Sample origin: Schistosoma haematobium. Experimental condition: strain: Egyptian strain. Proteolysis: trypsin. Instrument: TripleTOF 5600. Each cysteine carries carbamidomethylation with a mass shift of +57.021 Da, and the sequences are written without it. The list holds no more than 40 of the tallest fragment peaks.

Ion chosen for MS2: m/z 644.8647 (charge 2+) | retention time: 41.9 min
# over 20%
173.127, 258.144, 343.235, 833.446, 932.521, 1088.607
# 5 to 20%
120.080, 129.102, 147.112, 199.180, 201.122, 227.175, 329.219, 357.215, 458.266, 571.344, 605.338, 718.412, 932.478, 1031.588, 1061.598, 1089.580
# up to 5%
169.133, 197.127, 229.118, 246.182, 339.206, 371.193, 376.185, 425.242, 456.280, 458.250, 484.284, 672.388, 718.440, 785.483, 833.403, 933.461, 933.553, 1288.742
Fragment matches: 147.112 y_1 | 246.182 y_2 | 343.235 y_3 | 458.266 y_4 | 605.338 y_5 | 718.412 y_6 | 833.446 y_7 | 932.521 y_8 | 1031.588 y_9 | 1088.607 y_10 | 201.122 b_2 | 258.144 b_3 | 357.215 b_4 | 456.280 b_5 | 129.102 y_1-H2O | 458.250 y_8-NH3^2 | 339.206 b_4-H2O | 173.127 a_2 | 329.219 a_4 | 229.118 internal DL | 371.193 internal GVVD | 376.185 internal DLF | 120.080 Imm-F
Sequences that fit:
- SIGVVDLFDPVK - very high
Mods: none | Elemental formula: C60H97N13O18 | Backbone bonds with an ion: 10 of 11 | Residues whose order the peaks leave open: S1-I2